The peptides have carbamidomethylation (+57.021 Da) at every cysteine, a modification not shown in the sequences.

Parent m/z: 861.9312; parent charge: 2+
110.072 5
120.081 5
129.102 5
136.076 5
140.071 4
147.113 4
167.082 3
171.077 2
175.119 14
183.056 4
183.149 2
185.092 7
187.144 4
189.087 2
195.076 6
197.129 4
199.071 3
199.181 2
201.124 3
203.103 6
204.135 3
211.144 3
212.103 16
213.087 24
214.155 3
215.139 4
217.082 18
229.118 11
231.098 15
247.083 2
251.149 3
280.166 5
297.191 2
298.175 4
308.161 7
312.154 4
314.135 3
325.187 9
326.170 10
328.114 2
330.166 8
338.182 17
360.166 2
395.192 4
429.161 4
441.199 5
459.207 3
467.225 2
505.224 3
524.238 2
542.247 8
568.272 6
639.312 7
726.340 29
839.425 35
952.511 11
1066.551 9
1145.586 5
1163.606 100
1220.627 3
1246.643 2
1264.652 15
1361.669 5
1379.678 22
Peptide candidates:
  ETIDTPNILSATEYR (prob. 99%)
Calculated monoisotopic mass: 1721.8472 Da
Backbone bonds with an ion: 13 of 14
Observed mass: 1721.848 Da
Order not fixed by the main ion series: E1-T2
Fragment assignments:
110.072 5 unassigned
120.081 5 unassigned
129.102 5 unassigned
136.076 5 imm Y
140.071 4 unassigned
147.113 4 unassigned
167.082 3 unassigned
171.077 2 unassigned
175.119 14 y1
183.056 4 unassigned
183.149 2 unassigned
185.092 7 unassigned
187.144 4 TI-CO internal
189.087 2 DT-CO internal
195.076 6 unassigned
197.129 4 TI-H2O internal
199.071 3 DT-H2O internal
199.181 2 unassigned
201.124 3 LS internal
203.103 6 a2
204.135 3 unassigned
211.144 3 unassigned
212.103 16 PN internal
213.087 24 b2-H2O
214.155 3 unassigned
215.139 4 TI internal
217.082 18 DT internal
229.118 11 ID internal
231.098 15 b2
247.083 2 unassigned
251.149 3 unassigned
280.166 5 unassigned
297.191 2 unassigned
298.175 4 unassigned
308.161 7 unassigned
312.154 4 TID-H2O internal
314.135 3 DTP internal
325.187 9 PNI internal
326.170 10 b3-H2O
328.114 2 unassigned
330.166 8 TID internal
338.182 17 y2
360.166 2 unassigned
395.192 4 unassigned
429.161 4 unassigned
441.199 5 b4-H2O
459.207 3 b4
467.225 2 y3
505.224 3 unassigned
524.238 2 unassigned
542.247 8 b5-H2O
568.272 6 y4
639.312 7 y5
726.340 29 y6
839.425 35 y7
952.511 11 y8
1066.551 9 y9
1145.586 5 y10-H2O
1163.606 100 y10
1220.627 3 unassigned
1246.643 2 y11-H2O
1264.652 15 y11
1361.669 5 y12-H2O
1379.678 22 y12

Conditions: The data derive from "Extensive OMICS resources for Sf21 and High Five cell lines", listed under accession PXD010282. Organisms in this study: Spodoptera frugiperda and Trichoplusia ni. Recorded for this sample: strain: Sf21; material: cells; extract: tryptic peptides, high pH reversed-phase prefractionated; method: MaxQuant Andromeda peak list, HCD FTMS. The protease here was trypsin. Processing: isotope clusters collapsed and converted to charge 1; other peaks left as measured.